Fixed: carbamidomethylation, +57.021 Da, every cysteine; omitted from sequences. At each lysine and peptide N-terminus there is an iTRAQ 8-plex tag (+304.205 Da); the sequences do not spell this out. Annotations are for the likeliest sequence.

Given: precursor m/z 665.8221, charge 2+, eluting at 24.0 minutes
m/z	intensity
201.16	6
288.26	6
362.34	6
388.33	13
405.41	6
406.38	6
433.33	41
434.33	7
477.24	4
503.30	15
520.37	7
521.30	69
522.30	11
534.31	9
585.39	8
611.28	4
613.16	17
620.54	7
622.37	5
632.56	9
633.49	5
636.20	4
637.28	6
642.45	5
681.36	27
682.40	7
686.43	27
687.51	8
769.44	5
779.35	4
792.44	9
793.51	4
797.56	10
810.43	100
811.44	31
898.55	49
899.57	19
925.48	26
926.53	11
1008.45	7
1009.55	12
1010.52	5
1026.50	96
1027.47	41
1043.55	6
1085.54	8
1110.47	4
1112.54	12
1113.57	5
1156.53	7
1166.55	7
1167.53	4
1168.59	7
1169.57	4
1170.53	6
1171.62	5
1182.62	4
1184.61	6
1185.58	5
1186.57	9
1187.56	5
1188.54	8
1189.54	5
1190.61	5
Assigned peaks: y_4 (534.31); y_5 (681.36); y_6 (810.43); y_7 (925.48); b_1 (406.38); b_2 (521.30); b_4 (797.56); b_6 (1085.54); b_7 (1156.53); y_6-H2O (792.44); b_2-H2O (503.30); a_3 (622.37); a_4 (769.44); b_2 M+1 (522.30); y_5 M+1 (682.40); y_6-H2O M+1 (793.51); y_6 M+1 (811.44); y_7 M+1 (926.53)
Plausible peptides:
#1 TDEFCQAR, almost certain, 99%
Formula: C48[13C]7H87N16[15N]O19S; Calculated mass: 1329.6290 Da; Precursor error: +0.5 ppm; Explained intensity: 40%; Bond coverage: 6 of 7; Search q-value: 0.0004; Precursor neutral mass: 1329.630 Da; Stretches of unproven order: C5-Q6

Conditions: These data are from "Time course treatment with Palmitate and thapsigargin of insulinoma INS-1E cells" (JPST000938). The sample was sourced from Rattus rattus. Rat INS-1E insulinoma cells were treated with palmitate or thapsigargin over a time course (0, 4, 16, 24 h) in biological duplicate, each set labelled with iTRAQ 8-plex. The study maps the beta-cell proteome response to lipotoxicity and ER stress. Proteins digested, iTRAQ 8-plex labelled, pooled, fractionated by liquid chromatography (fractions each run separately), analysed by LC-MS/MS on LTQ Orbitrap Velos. Experimental condition: material: INS-1E insulinoma cells; strain: INS-1E. Proteins were cut into peptides with trypsin. Peptides were fragmented with CID and the spectra were recorded on LTQ Orbitrap Velos. MS2 resolution: low (0.5 m/z tolerance).